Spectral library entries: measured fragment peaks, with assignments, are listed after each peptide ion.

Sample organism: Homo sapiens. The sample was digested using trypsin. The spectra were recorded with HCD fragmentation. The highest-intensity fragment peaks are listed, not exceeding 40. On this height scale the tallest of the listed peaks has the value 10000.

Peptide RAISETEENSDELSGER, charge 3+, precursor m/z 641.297
mass=120.082;height=1153
mass=129.103;height=5229
mass=136.076;height=1499
mass=175.119;height=3066 [y1]
mass=203.067;height=1124 [int(SD)]
mass=226.120;height=1077
mass=244.166;height=3318
mass=245.078;height=1046 [int(DE)]
mass=249.124;height=3286
mass=277.117;height=1100
mass=341.230;height=2720 [b3]
mass=361.184;height=4500 [y3]
mass=448.216;height=10000 [y4]
mass=496.987;height=1107
mass=550.265;height=1078
mass=557.306;height=3972 [b5]
mass=559.258;height=1103 [b10++]
mass=561.299;height=4836 [y5]
mass=609.790;height=1121
mass=624.129;height=1061
mass=624.334;height=1244
mass=637.833;height=1082
mass=658.354;height=3843 [b6]
mass=690.344;height=4014 [y6]
mass=724.313;height=2812
mass=734.837;height=4663
mass=735.333;height=5073
mass=768.359;height=1073
mass=780.345;height=1156
mass=787.399;height=7432 [b7]
mass=805.370;height=5718 [y7]
mass=824.892;height=4058
mass=846.872;height=1469
mass=859.873;height=1025
mass=889.428;height=1543
mass=892.400;height=5459 [y8]
mass=916.442;height=6338 [b8]
mass=989.421;height=1201 [y9-NH3]
mass=1006.446;height=2725 [y9]
mass=1030.466;height=1202
Probability: 99%